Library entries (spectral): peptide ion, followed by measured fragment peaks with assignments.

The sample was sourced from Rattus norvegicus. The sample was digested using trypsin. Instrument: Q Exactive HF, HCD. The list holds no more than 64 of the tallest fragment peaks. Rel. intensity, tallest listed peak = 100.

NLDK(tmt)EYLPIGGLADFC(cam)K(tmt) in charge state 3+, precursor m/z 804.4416
110.072	5	?
120.081	7	Imm-F
136.076	45	Imm-Y
175.119	4	?
183.149	19	?
200.139	6	a2
211.144	7	?
216.985	7	?
228.134	7	b2
230.171	21	cleaved tag
243.134	8	?
249.160	4	?
268.166	4	internal-PIG
277.155	4	?
325.187	8	internal-PIGG
366.127	5	?
367.125	10	?
376.276	100	y1
385.135	67	?
406.197	5	internal-EYL
410.276	4	?
482.766	4	?
489.360	26	?
490.369	4	?
502.194	5	?
503.180	4	?
520.204	36	?
536.307	19	y2
548.200	68	?
590.408	36	?
602.337	4	internal-DK(tmt)E
612.356	6	?
615.275	6	?
624.337	4	?
650.374	4	internal-K(tmt)EY
653.855	11	y10 2+
661.284	25	?
683.376	20	y3
687.427	7	?
705.436	49	?
715.407	4	?
765.399	4	internal-DK(tmt)EY
767.411	6	?
775.418	11	?
790.323	10	?
798.401	20	y4
800.532	4	?
818.520	44	?
829.464	9	b5
869.440	23	y5
878.488	4	?
888.502	9	?
929.549	8	?
947.563	42	?
964.526	4	a6
992.527	18	b6
1039.543	6	y7
1060.646	15	?
1077.615	5	a7
1096.566	21	y8
1105.610	25	b7
1165.550	7	?
1209.662	4	y9
1306.707	17	y10
Estimated confidence: 0.99

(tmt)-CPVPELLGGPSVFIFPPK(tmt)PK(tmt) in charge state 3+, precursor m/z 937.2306
113.851	4	?
120.081	11	Imm-F
157.097	4	internal-PS-CO
167.082	6	internal-PS-H2O
185.092	4	internal-PS
217.054	7	?
217.074	7	?
217.094	3	?
224.104	7	?
230.170	10	cleaved tag
238.155	4	?
261.160	3	internal-FI
266.150	8	?
281.125	10	?
299.136	3	internal-GGPS
304.311	5	?
323.173	5	?
333.182	11	b1
376.276	9	y1
380.193	6	?
434.745	10	?
464.324	3	y4 2+
473.330	19	y2
475.347	4	?
491.287	7	?
501.310	4	a3
512.351	4	?
512.850	55	y5 2+
519.798	5	?
529.303	24	b3
548.308	12	?
552.371	4	internal-PPK(tmt)
586.384	21	y6 2+
631.349	7	?
640.352	3	?
642.931	3	y7 2+
643.428	3	y7 2+ iso1
658.357	3	?
680.879	22	?
699.434	3	?
705.431	4	?
716.461	5	y8 2+
755.394	13	b5
763.419	5	?
830.593	7	y3
868.478	17	b6
927.640	22	y4
981.569	33	b7
983.559	5	?
1023.699	9	?
1024.694	100	y5
1038.586	21	b8
1095.612	33	b9
1170.764	3	?
1171.765	26	y6
1284.851	5	y7
1285.833	3	?
1378.752	7	b12
1431.914	8	y8
1525.816	6	b13
1526.844	3	?
1638.902	5	b14
1785.977	4	b15
1787.019	4	?
Estimated confidence: 0.99